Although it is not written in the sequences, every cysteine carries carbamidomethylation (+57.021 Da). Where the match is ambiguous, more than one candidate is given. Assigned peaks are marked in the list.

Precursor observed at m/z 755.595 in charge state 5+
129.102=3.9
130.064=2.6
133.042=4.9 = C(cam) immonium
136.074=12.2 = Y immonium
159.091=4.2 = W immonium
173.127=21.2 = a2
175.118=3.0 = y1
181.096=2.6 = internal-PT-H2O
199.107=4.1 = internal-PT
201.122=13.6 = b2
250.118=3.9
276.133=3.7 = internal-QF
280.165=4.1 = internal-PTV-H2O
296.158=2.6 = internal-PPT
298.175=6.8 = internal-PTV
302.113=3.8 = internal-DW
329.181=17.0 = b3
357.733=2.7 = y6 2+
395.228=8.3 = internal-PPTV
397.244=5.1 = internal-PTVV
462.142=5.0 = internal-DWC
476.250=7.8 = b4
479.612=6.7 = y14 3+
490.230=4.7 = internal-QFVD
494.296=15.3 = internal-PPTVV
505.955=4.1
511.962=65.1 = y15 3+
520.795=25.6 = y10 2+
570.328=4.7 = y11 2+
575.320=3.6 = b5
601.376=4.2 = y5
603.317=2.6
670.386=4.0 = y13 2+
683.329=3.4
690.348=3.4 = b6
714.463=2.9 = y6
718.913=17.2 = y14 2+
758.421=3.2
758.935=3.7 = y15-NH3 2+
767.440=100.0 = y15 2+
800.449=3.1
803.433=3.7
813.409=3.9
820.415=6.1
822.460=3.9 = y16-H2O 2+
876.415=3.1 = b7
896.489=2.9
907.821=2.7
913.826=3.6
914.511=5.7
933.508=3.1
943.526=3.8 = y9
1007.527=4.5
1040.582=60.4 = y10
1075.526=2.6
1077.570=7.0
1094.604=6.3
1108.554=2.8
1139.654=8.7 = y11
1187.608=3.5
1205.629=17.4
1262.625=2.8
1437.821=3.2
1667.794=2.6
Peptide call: SIQFVDWCPTGFKVGINYQPPTVVPGGDLAKVQR - 0.90
Calculated monoisotopic mass: 3772.9399 Da; Bond coverage: 15 of 33; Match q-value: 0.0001; Measured neutral mass: 3772.939 Da

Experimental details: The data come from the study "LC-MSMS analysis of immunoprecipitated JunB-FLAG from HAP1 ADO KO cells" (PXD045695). The sample under study is from Homo sapiens. The study asks whether N-terminal cysteine proteins are acetylated by NatA or oxidised by the oxygen-sensing enzyme ADO. Here, FLAG-tagged JunB was immunoprecipitated from ADO knockout HAP1 cells treated with control siRNA or siRNA against NAA10 or NAA20, with two biological replicates each. The JunB N-terminal acetylation status was then determined by LC-MS/MS. The digesting enzyme was trypsin. Acquisition details: instrument Orbitrap Eclipse, fragmentation HCD.